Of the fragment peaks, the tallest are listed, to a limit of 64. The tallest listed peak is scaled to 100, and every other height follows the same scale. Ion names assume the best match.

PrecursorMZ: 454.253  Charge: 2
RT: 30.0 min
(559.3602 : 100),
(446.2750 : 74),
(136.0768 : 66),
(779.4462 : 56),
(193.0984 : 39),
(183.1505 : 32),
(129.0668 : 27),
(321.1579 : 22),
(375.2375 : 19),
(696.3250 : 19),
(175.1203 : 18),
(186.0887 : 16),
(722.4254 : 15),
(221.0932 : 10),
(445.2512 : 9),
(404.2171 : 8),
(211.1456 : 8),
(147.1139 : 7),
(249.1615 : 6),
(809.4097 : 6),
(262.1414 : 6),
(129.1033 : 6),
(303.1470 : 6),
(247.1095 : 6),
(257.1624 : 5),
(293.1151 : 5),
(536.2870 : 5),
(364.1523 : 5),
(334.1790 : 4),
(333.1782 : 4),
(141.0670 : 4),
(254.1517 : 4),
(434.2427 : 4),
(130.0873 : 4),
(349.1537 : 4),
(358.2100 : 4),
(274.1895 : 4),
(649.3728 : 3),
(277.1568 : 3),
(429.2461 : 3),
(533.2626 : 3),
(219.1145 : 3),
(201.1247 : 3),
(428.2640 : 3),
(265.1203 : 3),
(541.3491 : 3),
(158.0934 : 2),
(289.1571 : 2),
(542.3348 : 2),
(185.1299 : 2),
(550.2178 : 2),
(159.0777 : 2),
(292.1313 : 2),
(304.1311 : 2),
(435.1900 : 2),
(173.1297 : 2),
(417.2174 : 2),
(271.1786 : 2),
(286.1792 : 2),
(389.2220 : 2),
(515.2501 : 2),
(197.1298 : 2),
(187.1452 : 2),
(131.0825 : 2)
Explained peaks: y1 +R at 175.12, y2 +V at 274.19, y3 +T at 375.24, y4 +A at 446.28, y5 +L at 559.36, y6 +Y at 722.43, y7 +G at 779.45, b2 +GA at 129.07, b3 +G at 186.09, b4 +Y at 349.15, y2-NH3 at 257.16, y3-NH3 at 358.21, y4-H2O at 428.26, y4-NH3 at 429.25, y5-H2O at 541.35, y5-NH3 at 542.33, y5-H2O^2 at 271.18, a3 at 158.09, a4 at 321.16, prec-H2O^2 at 445.25, int TV-CO at 173.13, int LA at 185.13, int GY-CO at 193.10, int TV at 201.12, int GY at 221.09, int YL-CO at 249.16, int YL at 277.16, int LAT at 286.18, int AGY at 292.13, int GYL at 334.18, imm. Y at 136.08
Proposed sequence: GAGYLATVR
Match confidence: 99%
Other candidates: none
Formula: C40H66N12O12
Calculated mass: 906.4923 Da
Cleavages seen: 7 of 8
Neutral mass: 906.491 Da

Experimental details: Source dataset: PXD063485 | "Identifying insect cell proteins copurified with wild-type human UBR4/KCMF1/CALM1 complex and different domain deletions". The sample was obtained from Trichoplusia ni. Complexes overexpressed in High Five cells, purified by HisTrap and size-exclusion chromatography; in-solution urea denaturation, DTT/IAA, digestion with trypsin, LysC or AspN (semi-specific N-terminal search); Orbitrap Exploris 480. The sample: strain: High Five cells; material: purified recombinant human UBR4/KCMF1/CALM1 complex with copurified insect proteins; extract: HisTrap affinity and size-exclusion purification. The digest was prepared with trypsin. Acquisition: HCD on Orbitrap Exploris 480.